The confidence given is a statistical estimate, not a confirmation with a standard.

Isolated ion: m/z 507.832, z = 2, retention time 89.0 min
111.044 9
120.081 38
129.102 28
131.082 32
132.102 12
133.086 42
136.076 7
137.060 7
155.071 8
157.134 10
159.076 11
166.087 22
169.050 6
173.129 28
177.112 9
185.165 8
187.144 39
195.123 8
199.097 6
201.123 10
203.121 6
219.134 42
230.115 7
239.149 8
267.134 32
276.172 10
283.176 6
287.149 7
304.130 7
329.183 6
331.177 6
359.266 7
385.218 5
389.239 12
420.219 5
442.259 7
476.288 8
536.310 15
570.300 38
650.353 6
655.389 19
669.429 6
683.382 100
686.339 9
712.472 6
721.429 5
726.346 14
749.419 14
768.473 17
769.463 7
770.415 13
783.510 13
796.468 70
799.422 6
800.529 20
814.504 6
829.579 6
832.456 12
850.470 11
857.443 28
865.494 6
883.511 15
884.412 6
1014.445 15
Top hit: TITQVIKVL, 0.50
Measured neutral mass: 1013.649 Da
Assignments:
  187.144 a2
  800.529 y7
  783.510 y7-NH3
  132.102 y1
  359.266 y3
Looks chimeric with: SASSFFKEL/2 at m/z 508.26, with b2 159.076, y3 389.239, y4 536.310, y7 857.443, b8 884.412

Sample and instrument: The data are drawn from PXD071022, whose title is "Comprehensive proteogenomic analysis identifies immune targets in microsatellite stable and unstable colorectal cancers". Sample organism: Homo sapiens. Digestion: none; peptides measured without protease treatment. The instrument was Orbitrap Ascend.